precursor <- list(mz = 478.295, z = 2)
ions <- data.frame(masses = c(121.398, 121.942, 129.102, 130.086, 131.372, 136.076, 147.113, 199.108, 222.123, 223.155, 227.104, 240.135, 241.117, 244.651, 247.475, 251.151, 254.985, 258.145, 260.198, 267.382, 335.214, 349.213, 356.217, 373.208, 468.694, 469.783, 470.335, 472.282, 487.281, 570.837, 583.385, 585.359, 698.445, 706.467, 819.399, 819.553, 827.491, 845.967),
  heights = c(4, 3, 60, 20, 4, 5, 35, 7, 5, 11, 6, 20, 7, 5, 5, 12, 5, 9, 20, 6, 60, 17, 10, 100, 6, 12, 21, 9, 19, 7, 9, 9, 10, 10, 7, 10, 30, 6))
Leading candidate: KEIIVPEK [good, 90%]
Modified residues: none; Molecular formula: C44H78N10O13; Calculated monoisotopic mass: 954.5750 Da; Intensity explained: 59%; Bond coverage: 6 of 7; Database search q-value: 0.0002; Residues the ladder does not order: P6-E7
Ions assigned: 129.102 (y1-H2O) | 130.086 (y1-NH3) | 147.113 (y1) | 199.108 (PE-CO internal) | 227.104 (PE internal) | 240.135 (b2-H2O) | 241.117 (b2-NH3) | 258.145 (b2) | 356.217 (EII internal) | 373.208 (y3) | 469.783 (p-NH3²⁺) | 472.282 (y4) | 583.385 (b5) | 585.359 (y5) | 698.445 (y6) | 827.491 (y7)

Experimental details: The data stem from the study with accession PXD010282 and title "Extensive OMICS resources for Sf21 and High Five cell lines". The study covers Spodoptera frugiperda and Trichoplusia ni. Sample conditions: strain: High Five; material: cells; extract: tryptic peptides, high pH reversed-phase prefractionated; method: MaxQuant Andromeda peak list, HCD FTMS. Peptides were produced with trypsin as the protease. Peaks come from MaxQuant's processed lists, in which most multiply charged fragments are given as 1+.